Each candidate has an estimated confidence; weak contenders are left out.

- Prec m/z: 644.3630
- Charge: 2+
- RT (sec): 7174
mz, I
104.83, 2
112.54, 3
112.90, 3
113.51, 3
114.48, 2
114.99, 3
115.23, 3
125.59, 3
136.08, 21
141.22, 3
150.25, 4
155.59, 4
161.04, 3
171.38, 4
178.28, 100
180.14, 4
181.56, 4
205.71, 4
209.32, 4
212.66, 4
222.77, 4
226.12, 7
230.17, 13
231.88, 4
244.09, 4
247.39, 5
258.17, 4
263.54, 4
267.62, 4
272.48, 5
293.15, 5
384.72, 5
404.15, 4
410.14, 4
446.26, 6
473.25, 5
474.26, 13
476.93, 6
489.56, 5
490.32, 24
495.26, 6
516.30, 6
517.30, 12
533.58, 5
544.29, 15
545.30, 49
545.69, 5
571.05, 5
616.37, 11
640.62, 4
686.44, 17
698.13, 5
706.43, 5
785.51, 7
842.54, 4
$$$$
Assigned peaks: b2 = 490.32; b4 = 686.44; b5 = 785.51; b6 = 842.54; Y immonium = 136.08; whole tag = 230.17
ID: [TMT6plex]-LFPVVGTYY
Probability correct: 45%
Measured neutral mass: 1286.711 Da

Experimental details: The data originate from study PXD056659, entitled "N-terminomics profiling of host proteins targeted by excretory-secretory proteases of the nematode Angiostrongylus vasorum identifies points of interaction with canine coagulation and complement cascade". Organisms in this study: Canis lupus familiaris and Angiostrongylus vasorum. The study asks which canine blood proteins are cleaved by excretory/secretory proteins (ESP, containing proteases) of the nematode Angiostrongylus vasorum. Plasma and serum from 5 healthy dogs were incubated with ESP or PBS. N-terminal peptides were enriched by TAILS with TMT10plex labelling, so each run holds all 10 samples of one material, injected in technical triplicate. The sample: material: plasma (citrate); health: healthy; tmt channels: Angiostrongylus vasorum ESP-treated and PBS control, 5 dogs each; extract: post-polymer N-terminal peptides (TAILS). The peptides come from proteins digested with trypsin. Instrument: Orbitrap Fusion Lumos, HCD.